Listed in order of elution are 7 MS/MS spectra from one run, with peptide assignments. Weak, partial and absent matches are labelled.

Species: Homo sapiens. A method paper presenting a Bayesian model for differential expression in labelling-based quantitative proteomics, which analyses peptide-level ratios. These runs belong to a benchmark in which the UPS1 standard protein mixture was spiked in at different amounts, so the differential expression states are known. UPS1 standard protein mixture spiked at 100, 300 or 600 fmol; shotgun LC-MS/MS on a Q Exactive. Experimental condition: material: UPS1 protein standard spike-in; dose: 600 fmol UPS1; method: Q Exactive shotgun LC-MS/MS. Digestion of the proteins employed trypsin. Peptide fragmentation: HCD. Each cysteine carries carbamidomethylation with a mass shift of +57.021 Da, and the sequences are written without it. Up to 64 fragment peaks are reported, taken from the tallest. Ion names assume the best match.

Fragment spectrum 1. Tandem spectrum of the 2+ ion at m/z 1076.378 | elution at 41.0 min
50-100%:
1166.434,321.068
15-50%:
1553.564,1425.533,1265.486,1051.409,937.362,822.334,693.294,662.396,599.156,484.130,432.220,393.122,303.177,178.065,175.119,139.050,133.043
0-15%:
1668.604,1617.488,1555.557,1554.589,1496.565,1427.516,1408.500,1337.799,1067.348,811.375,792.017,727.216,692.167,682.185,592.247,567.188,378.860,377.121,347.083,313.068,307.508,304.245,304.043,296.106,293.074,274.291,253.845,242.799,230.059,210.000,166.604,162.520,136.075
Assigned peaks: {"y1": 175.119, "y2": 303.177, "y3": 432.220, "y4": 592.247, "y5": 693.294, "y6": 822.334, "y7": 937.362, "y8": 1051.409, "y9": 1166.434, "y10": 1265.486, "y11": 1425.533, "y12": 1496.565, "y14": 1668.604, "b2": 321.068, "b3": 484.130, "b4": 599.156, "b6": 727.216, "y11-NH3": 1408.500, "a1": 133.043, "a2": 293.074, "Y immonium": 136.075}
Candidate sequences:
#1 CCYDGACVN[+0.9840]NDETCEQR	95%
#2 CCYDGACVNN[+0.9840]DETCEQR	5%
The site of the modification is ambiguous.
PTMs: deamidation on N9; Calculated mass: 2150.7398 Da; Protein: Complement C5 (C5, P01031); Organism: Homo sapiens

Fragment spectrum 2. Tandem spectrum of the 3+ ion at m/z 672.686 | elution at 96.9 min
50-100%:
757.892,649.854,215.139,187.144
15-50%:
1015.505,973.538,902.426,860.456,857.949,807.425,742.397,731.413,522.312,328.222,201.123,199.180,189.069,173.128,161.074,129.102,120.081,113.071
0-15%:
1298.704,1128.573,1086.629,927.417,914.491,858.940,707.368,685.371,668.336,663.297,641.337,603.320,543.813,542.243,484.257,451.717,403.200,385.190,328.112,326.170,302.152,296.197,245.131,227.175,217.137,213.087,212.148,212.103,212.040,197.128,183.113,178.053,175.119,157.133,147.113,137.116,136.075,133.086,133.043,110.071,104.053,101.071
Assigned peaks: {"y1": 175.119, "y6": 731.413, "y7": 860.456, "y8": 973.538, "y9": 1086.629, "y9++": 543.813, "y11": 1298.704, "y11++": 649.854, "y13++": 757.892, "y14++": 807.425, "y15++": 857.949, "y16++": 914.491, "b2": 189.069, "b3": 302.152, "b4": 403.200, "b6": 603.320, "b13++": 707.368, "y11-NH3++": 641.337, "b4-H2O": 385.190, "b5-H2O": 484.257, "a2": 161.074, "int. TV-CO": 173.128, "int. TV-H2O": 183.113, "int. IT-CO": 187.144, "int. IT-H2O": 197.128, "int. LI-CO": 199.180, "int. TV": 201.123, "int. DP": 213.087, "int. IT": 215.139, "int. MI-CO": 217.137, "int. LI": 227.175, "int. MI": 245.131, "int. PDL": 326.170, "int. DPD": 328.112, "M immonium": 104.053}
Candidate sequences:
#1 GMITVTDPDLIEKSNLNR	99%
PTMs: none; Calculated mass: 2015.0357 Da; Protein: Ubiquitin-like modifier-activating enzyme 6 (UBA6, A0AVT1); Organism: Homo sapiens

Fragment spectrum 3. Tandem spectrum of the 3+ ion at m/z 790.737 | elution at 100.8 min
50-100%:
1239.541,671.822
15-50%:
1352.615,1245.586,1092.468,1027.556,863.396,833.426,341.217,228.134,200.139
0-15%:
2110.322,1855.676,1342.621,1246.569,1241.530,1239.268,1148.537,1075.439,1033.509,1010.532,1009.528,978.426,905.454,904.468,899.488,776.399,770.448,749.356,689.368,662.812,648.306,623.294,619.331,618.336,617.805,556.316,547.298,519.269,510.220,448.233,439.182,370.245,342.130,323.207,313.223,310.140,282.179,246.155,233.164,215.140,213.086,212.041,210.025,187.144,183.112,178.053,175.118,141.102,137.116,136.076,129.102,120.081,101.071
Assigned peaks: {"y1": 175.118, "y3": 448.233, "y4": 547.298, "y5": 618.336, "y6": 689.368, "y7": 776.399, "y8": 833.426, "y9": 904.468, "y10": 1033.509, "y11": 1148.537, "y12": 1245.586, "y12++": 623.294, "y13": 1342.621, "y13++": 671.822, "b3": 370.245, "b4": 556.316, "b6": 770.448, "b7": 899.488, "b8": 1027.556, "y13-H2O++": 662.812, "b2-H2O++": 120.081, "b8-H2O": 1009.528, "b8-NH3": 1010.532, "int. TL-CO": 187.144, "int. PD": 213.086, "int. TL": 215.140, "int. PPD": 310.140, "int. PDE": 342.130, "int. PPDE": 439.182, "int. PPDEA": 510.220, "Q immonium": 101.071}
Candidate sequences:
#1 KQIWTLEQPPDEAGSAAVCLR picked at isotope +1	90%
PTMs: only the fixed ones; Calculated mass: 2368.1845 Da; Protein: Fascin (FSCN1, Q16658); Organism: Homo sapiens

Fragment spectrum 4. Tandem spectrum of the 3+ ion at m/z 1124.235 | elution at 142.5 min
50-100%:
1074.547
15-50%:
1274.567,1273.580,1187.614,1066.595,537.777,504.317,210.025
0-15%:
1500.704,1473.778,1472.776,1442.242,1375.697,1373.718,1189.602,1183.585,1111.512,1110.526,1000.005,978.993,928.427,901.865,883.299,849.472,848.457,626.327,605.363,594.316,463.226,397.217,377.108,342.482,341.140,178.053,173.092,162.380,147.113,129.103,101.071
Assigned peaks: {"y1": 147.113, "y4": 504.317, "y5": 605.363, "y8": 848.457, "y10": 1074.547, "y10++": 537.777, "y11": 1187.614, "y11++": 594.316, "y13": 1373.718, "y14": 1472.776, "b2": 173.092, "b10": 1110.526, "b11": 1273.580, "y1-H2O": 129.103, "int. PK[+43.0058]Q": 397.217, "int. PK[+43.0058]QTQ": 626.327, "Q immonium": 101.071, "y14 iso1": 1473.778}
Candidate sequences:
#1 TASDFITKMDYPK[+43.0058]QTQVSVLPEGGETPLFK	45%
#2 [+43.0058]-TASDFITKMDYPKQTQVSVLPEGGETPLFK	40%
The site of the modification is ambiguous.
Protein: Gelsolin (GSN, P06396); Organism: Homo sapiens

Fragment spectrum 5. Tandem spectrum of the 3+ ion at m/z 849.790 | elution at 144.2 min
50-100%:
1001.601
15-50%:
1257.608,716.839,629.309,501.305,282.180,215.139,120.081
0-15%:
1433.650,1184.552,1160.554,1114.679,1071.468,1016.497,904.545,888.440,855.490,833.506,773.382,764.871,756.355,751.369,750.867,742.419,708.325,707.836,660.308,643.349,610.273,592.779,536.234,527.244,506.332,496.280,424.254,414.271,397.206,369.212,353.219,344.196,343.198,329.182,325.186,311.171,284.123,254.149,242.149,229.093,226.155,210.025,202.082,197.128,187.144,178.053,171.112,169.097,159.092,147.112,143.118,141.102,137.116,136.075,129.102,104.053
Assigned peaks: {"y1": 147.112, "y4": 506.332, "y7": 833.506, "y8": 904.545, "y9": 1001.601, "y9++": 501.305, "y10": 1114.679, "b2": 215.139, "b8": 888.440, "b9": 1016.497, "b13++": 716.839, "b14++": 773.382, "y1-H2O": 129.102, "b2-H2O": 197.128, "b3-H2O": 344.196, "b13-H2O++": 707.836, "b13-NH3++": 708.325, "b14-NH3++": 764.871, "a2": 187.144, "int. PA-CO": 141.102, "int. PA": 169.097, "int. SN": 202.082, "int. PK": 226.155, "int. NN": 229.093, "int. IPA": 282.180, "int. PAD": 284.123, "int. NIP": 325.186, "int. IPAD": 397.206, "int. PKEGD": 527.244, "F immonium": 120.081}
Candidate sequences:
#1 ITFPKEGDQTSNNIPADIVFVLK picked at isotope +1	90%
PTMs: none; Calculated mass: 2545.3428 Da; Protein: DnaJ homolog subfamily B member 1 (DNAJB1, P25685); Organism: Homo sapiens

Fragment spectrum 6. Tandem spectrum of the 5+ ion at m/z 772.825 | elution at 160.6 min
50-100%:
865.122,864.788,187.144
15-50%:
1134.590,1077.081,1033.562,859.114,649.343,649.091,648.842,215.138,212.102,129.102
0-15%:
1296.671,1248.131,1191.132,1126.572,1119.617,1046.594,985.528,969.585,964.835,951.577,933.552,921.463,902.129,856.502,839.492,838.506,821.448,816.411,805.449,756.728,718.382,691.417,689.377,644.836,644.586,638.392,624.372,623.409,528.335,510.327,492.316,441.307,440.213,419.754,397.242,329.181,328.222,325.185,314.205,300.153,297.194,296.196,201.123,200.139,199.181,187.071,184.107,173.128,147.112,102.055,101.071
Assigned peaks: {"y1": 147.112, "y6": 691.417, "y7": 805.449, "y8": 933.552, "y9": 1119.617, "y18++": 1033.562, "y18+++": 689.377, "y19++": 1077.081, "y19+++": 718.382, "y20++": 1134.590, "y20+++": 756.728, "y21++": 1191.132, "y22++": 1248.131, "y23++": 1296.671, "y23+++": 864.788, "b2": 215.138, "b3": 328.222, "b4": 441.307, "b5": 528.335, "b8": 856.502, "b9": 969.585, "y1-H2O": 129.102, "b5-H2O": 510.327, "b6-H2O": 623.409, "b8-H2O": 838.506, "b8-NH3": 839.492, "b9-H2O": 951.577, "a2": 187.144, "int. LS-CO": 173.128, "int. PN-CO": 184.107, "int. GE": 187.071, "int. LS": 201.123, "int. PN": 212.102, "int. LLS-H2O": 296.196, "int. LGE": 300.153, "int. LLS": 314.205, "int. PNI": 325.185, "int. SIQ": 329.181, "int. PNID": 440.213, "Q immonium": 101.071, "E immonium": 102.055, "y23+++ iso1": 865.122}
Candidate sequences:
#1 TILLSIQSLLGEPNIDSPLNTHAAELWKNPTAFKK	99%
PTMs: none; Calculated mass: 3859.0884 Da; Protein: Ubiquitin-conjugating enzyme E2 C (UBE2C, O00762); Organism: Homo sapiens

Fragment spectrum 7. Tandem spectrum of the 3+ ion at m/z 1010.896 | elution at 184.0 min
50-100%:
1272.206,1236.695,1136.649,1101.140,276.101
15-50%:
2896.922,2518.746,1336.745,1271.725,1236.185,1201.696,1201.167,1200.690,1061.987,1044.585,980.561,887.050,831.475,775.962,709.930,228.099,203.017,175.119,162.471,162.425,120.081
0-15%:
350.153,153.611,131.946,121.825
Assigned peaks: {"y1": 175.119, "y14++": 831.475, "y17++": 980.561, "y18++": 1044.585, "y19++": 1101.140, "y20++": 1136.649, "y21++": 1201.167, "y22++": 1236.695, "y23++": 1272.206, "y24++": 1336.745, "b3-H2O": 228.099}
Candidate sequences:
#1 TGSLEAAQ[+0.9840]ALQNLALMRPELVIPPVLER	85%
PTMs: deamidation on Q8; Calculated mass: 3029.6583 Da; Protein: Proteasome activator complex subunit 4 (PSME4, Q14997); Organism: Homo sapiens